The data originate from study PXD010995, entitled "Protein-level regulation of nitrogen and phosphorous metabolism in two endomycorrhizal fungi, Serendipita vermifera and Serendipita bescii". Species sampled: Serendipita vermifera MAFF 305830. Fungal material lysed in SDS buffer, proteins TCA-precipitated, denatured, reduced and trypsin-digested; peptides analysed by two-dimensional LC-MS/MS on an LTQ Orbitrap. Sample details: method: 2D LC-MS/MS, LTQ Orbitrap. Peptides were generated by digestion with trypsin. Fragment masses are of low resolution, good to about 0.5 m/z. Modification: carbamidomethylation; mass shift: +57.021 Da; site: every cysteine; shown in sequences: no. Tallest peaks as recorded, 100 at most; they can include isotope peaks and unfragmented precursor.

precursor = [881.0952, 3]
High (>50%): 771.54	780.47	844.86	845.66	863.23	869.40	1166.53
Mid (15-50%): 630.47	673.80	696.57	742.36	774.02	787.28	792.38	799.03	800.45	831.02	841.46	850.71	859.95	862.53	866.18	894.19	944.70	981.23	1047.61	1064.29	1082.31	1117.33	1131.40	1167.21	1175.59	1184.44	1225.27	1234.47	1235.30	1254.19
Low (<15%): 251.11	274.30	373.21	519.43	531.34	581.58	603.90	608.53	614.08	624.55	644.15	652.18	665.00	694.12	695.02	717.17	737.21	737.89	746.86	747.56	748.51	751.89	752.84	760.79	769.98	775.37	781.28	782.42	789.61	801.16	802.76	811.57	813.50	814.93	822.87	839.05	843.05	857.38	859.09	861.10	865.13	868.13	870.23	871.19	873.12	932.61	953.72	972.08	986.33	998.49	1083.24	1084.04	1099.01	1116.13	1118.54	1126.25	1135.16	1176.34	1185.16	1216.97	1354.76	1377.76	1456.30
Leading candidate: FTIADSTGTSTPATETQNATDGTVVR - 0.90
Formula: C109H177N31O45
Precursor mass error: +4.6 ppm
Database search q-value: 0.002
Species: Serendipita vermifera
What each peak is: 780.47 (y15^2), 771.54 (y15-18^2), 831.02 (y16^2), 1234.47 (b25^2), 1225.27 (b25-18^2), 800.45 (y8-18), 1047.61 (y21^2), 1082.31 (b11), 696.57 (y13^2), 531.34 (y5), 775.37 (b8-18), 932.61 (y9), 747.56 (y7), 1126.25 (b23-18^2), 1135.16 (b23^2), 998.49 (b20^2), 953.72 (y19^2), 1083.24 (b11 M+1), 274.30 (y2), 373.21 (y3)